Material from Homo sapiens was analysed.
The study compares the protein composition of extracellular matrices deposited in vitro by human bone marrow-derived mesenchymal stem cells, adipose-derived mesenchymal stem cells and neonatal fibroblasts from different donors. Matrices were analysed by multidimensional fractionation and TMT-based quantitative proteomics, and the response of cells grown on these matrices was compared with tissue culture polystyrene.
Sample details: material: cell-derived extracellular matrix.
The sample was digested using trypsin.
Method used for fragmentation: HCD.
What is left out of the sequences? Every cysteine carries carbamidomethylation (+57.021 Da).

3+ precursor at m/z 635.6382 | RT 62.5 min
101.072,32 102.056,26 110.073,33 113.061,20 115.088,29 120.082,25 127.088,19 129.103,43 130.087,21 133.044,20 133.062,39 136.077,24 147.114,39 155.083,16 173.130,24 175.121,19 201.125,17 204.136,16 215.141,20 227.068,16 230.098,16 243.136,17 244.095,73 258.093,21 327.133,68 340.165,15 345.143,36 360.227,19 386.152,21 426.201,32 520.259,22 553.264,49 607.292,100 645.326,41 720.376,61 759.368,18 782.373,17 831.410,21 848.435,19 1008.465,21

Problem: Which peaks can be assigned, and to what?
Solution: 101.072 [immonium Q], 102.056 [immonium E], 127.088 [GP-CO internal], 129.103 [y1-H2O], 130.087 [y1-NH3], 133.044 [immonium C(cam)], 147.114 [y1], 155.083 [GP internal], 173.130 [TV-CO internal], 201.125 [TV internal], 215.141 [LE-CO internal], 227.068 [b2-NH3], 230.098 [PC-CO internal], 243.136 [LE internal], 244.095 [b2], 258.093 [PC internal], 327.133 [b3-H2O], 345.143 [b3], 360.227 [y3], 386.152 [PCQ internal], 426.201 [b4-H2O], 520.259 [y4], 553.264 [y9²⁺], 607.292 [y5], 720.376 [y6], 782.373 [b8-H2O], 831.410 [y15²⁺], 848.435 [y7], 1008.465 [y8]

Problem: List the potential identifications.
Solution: DQTVLEGGPCQLSCNVK (prob. 99%)

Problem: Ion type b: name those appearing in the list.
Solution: b2 and b3.

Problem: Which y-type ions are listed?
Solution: y1, y3, y4, y5, y6, y7, y8, y9 and y15.

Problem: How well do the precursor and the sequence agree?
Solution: Calculation gives m/z 635.6329, hence an error of +8.4 ppm.

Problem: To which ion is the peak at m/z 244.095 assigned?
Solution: At m/z 244.095 the ion is b2, which denotes the first 2 residues (DQ), charge 1+.